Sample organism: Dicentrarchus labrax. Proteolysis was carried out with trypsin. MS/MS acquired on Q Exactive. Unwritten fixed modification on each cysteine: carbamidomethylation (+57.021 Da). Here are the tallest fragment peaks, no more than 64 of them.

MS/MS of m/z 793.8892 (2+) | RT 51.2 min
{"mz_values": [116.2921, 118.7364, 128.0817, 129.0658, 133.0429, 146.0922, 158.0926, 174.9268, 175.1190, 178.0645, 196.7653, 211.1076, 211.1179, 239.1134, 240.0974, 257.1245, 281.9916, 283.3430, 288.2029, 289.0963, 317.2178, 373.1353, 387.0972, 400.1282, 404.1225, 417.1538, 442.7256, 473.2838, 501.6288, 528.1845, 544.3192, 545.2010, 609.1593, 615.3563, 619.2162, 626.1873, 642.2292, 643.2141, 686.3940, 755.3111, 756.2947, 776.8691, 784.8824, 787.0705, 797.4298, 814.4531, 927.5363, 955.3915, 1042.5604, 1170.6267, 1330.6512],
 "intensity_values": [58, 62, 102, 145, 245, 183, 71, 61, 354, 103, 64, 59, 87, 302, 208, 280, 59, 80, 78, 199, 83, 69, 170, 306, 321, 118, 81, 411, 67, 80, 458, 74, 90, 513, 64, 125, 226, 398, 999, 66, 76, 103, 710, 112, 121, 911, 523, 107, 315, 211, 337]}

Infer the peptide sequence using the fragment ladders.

Precursor neutral mass is 1585.764 Da (m/z 793.8892, charge state 2+).

y ladder from the C-terminus, baseline water + proton = 19.018:
y1 175.1190: +156.1012 = R
y2 288.2029: +113.0839 = L/I
y? 473.2838: +185.0809 = a gap consistent with A + N, or G + Q
y? 544.3192: +71.0354 = A
y? 615.3563: +71.0371 = A
y? 686.3940: +71.0377 = A
y? 814.4531: +128.0591 = Q
y? 927.5363: +113.0832 = L/I
y? 1042.5604: +115.0241 = D
y? 1170.6267: +128.0663 = Q
y? 1330.6512: +160.0245 = C(+57.02)
From the final y ion to the whole peptide (MH+): 256.12 = tentatively Q + Q

b ladder as read from the N-terminus, with a proton (1.007) as the base:
b2 257.1245: +256.1172 = tentatively Q + Q
b3 417.1538: +160.0293 = C(+57.02)

Combined: [gap 256.1172]CQDLQAAA[gap 185.0809]LR. These steps give only the mass of each gap. L stands for leucine or isoleucine, which have the same mass.

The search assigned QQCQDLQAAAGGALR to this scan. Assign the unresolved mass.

QQ accounts for the 256.1172 gap (calc. 256.117).
GGA accounts for the 185.0809 gap (calc. 185.080).
The whole peptide comes to 1585.763 Da, against 1585.764 measured.

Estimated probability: 0.99
Peak assignments:
ion	m/z
y8	686.3940
y9	814.4531
parent-H2O++	784.8824
y10	927.5363
y7	615.3563
y6	544.3192
y5	473.2838
b5-NH3	643.2141
y1	175.1190
y13	1330.6512
int. CQD	404.1225
y11	1042.5604
b3-NH3	400.1282
b2-H2O	239.1134
b2	257.1245
immonium C(cam)	133.0429
b5-H2O	642.2292
y12	1170.6267
b2-NH3	240.0974
int. QC	289.0963
int. AG	129.0658
y9-NH3	797.4298
b3	417.1538
b8-NH3	955.3915
b4-NH3	528.1845
y2	288.2029
b6-NH3	756.2947
y1-NH3	158.0926
b6-H2O	755.3111